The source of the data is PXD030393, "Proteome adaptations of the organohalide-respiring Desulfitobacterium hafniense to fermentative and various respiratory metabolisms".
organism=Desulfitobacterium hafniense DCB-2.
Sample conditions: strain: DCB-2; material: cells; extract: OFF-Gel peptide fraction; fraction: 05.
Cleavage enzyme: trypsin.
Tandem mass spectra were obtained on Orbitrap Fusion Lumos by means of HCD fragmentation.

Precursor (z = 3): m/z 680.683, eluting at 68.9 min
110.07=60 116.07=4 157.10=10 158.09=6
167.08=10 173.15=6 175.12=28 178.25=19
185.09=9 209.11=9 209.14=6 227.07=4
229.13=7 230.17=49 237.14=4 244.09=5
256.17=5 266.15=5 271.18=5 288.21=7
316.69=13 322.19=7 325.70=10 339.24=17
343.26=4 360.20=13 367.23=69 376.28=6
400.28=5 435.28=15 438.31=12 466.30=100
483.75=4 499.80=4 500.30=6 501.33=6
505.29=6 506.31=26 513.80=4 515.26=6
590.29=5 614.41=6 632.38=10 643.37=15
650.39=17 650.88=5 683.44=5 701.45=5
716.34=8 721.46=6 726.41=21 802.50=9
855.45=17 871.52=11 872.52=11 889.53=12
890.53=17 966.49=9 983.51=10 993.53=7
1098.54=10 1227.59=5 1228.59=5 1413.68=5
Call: [TMT6plex]-HVPSVEDQEM[Oxidation]HAFLR
P(correct): 99%
Modifications: a TMT 6/10/11-plex tag on the N-terminus and oxidation on M10
Molecular formula: C86[13C]4H139N24[15N]O27S
Theoretical neutral mass: 2039.0097 Da
Share of listed intensity explained: 72%
From protein: Probable GTP-binding protein EngB (engB, B8FVH0)
Protein positions: 118-132
Assigned peaks:
y1: 175.12
y2: 288.21
y3: 435.28
y4: 506.31
y5: 643.37
y5++: 322.19
b1: 367.23
b2: 466.30
b4: 650.39
b4++: 325.70
b7: 993.53
y1-NH3: 158.09
y2-NH3: 271.18
y6-CH4SO: 726.41
y7-CH4SO: 855.45
y8-CH4SO: 983.51
y9-CH4SO: 1098.54
y10-CH4SO: 1227.59
y12-CH4SO: 1413.68
b4-H2O: 632.38
b4-H2O++: 316.69
a1: 339.24
a2: 438.31
int. PS-CO: 157.10
int. PS-H2O: 167.08
int. PS: 185.09
int. HA: 209.11
int. DQ: 244.09
imm(H): 110.07
tag ion: 230.17
y10-CH4SO iso1: 1228.59